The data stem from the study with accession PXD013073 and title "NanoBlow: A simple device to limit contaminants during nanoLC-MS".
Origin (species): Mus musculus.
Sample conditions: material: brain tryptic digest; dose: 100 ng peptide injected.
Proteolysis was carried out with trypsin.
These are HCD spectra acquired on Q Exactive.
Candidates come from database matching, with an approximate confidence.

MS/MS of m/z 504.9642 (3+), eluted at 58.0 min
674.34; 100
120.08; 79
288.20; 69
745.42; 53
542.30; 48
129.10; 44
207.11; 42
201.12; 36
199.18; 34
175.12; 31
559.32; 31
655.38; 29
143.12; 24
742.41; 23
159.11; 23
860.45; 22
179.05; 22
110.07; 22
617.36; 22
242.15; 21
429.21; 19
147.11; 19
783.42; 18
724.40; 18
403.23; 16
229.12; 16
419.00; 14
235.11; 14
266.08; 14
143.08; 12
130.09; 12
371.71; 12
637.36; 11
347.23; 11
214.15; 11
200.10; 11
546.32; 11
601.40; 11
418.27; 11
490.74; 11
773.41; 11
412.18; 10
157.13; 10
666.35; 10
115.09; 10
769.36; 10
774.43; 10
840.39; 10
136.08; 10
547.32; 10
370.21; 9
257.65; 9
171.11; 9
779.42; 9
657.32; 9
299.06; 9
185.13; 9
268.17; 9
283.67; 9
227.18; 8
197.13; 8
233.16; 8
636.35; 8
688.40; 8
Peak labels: 147.11 [y1 +K], 347.23 [y3 +TV], 418.27 [y4 +A], 546.32 [y5 +Q], 617.36 [y6 +A], 688.40 [y7 +A], 745.42 [y8 +G], 242.15 [b2 +IQ], 370.21 [b3 +Q], 655.38 [b6 +LTA], 129.10 [y1-18], 130.09 [y1-17], 201.12 [y4-17^2+], 214.15 [a2], 200.10 [internal GAA]
Candidate: IQQLTALGAAQATVK (0.99)
PTMs: none
Chemical formula: C66H117N19O21
Calculated mass: 1511.8671 Da
Bond coverage: 10 of 14
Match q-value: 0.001
Protein: Prefoldin subunit 5 (Pfdn5, Q9WU28)
Position in protein: 139-153
Organism: Mus musculus
Neutral mass: 1511.871 Da